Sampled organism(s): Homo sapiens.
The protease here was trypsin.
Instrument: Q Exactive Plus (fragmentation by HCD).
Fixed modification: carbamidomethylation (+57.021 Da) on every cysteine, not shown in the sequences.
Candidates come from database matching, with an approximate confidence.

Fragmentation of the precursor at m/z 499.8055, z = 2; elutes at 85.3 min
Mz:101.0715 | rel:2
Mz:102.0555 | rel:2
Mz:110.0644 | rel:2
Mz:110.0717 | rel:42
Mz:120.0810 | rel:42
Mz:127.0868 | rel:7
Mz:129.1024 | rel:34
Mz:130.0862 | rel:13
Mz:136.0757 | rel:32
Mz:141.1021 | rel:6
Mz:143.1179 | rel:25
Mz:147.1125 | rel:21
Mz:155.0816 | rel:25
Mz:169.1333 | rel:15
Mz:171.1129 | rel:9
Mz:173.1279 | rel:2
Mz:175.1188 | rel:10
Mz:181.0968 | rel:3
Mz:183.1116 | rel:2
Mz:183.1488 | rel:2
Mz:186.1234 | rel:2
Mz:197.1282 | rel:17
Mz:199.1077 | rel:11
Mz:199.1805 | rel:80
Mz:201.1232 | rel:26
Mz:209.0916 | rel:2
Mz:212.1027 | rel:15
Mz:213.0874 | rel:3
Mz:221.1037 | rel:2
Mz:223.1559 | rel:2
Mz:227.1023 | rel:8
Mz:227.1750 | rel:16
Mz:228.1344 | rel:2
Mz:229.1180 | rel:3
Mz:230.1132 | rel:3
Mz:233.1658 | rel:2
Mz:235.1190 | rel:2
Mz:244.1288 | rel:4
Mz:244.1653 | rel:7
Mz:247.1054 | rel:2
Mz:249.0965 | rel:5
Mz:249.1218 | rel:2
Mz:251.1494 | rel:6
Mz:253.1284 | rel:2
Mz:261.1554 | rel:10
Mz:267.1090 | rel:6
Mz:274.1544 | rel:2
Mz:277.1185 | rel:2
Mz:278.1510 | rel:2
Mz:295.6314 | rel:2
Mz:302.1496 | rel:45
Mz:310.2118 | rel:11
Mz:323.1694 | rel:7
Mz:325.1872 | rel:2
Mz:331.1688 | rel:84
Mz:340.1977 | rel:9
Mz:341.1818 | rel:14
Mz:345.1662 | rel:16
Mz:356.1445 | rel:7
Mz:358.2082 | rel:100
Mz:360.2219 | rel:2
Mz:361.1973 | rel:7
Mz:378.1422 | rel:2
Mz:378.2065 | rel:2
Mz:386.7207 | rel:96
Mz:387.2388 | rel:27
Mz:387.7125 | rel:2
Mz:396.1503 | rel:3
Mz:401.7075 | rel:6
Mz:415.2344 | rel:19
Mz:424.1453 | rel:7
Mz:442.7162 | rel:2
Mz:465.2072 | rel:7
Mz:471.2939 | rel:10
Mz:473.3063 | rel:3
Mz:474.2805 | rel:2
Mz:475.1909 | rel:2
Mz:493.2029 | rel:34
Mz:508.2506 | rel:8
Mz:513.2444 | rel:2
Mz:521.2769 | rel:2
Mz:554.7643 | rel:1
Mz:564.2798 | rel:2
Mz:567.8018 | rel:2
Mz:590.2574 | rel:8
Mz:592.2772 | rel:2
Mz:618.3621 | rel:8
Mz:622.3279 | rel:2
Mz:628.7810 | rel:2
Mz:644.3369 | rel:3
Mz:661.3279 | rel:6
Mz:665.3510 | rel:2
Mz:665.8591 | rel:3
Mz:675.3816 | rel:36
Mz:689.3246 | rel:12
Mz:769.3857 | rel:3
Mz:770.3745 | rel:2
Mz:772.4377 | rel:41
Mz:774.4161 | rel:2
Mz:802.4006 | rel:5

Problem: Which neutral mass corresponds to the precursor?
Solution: Taking the proton mass 1.00728 off the m/z and then multiplying by 2 gives 997.596 Da.

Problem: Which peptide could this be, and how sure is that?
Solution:
#1 LIPGFIPNK [99%]

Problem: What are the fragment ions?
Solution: y1+ 147.1125, y2+ 261.1554, y3+ 358.2082, y4+ 471.2939, y5+ 618.3621, y6+ 675.3816, y7+ 772.4377, y7++ 386.7207, b2+ 227.1750, y1-H2O+ 129.1024, y1-NH3+ 130.0862, y2-NH3+ 244.1288, y3-H2O+ 340.1977, y3-NH3+ 341.1818, y7-NH3++ 378.2065, a2+ 199.1805, int. PG-CO 127.0868, int. PG 155.0816, int. PN 212.1027, int. PGF 302.1496, int. IPN 325.1872, int. IPGF 415.2344, imm F 120.0810

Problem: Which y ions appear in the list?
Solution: y1, y2, y3, y4, y5, y6 and y7.